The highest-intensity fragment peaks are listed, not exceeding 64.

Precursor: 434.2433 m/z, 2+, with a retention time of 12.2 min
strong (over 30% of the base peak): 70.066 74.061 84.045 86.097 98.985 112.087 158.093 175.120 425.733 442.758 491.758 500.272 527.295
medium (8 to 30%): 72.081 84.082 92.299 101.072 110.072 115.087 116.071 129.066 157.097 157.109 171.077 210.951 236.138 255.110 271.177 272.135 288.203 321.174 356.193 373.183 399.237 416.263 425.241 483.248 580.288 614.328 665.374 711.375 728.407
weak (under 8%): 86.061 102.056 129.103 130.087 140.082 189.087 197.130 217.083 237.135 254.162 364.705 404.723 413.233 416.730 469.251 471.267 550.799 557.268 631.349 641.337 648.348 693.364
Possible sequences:
  RPNDPLR (prob. 80%)
Ion assignments: y1 at 175.120 | y2 at 288.203 | y5 at 614.328 | y6 at 711.375 | y6++ at 356.193 | b2 at 254.162 | b5 at 580.288 | b6 at 693.364 | y1-H2O at 157.109 | y1-NH3 at 158.093 | y2-NH3 at 271.177 | b2-NH3 at 237.135 | a6 at 665.374 | precursor-H2O++ at 425.241 | precursor-NH3++ at 425.733 | imm P at 70.066 | imm L/I at 86.097 | imm R-NH3 at 112.087

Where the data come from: Digestion of the proteins employed trypsin. These are HCD spectra.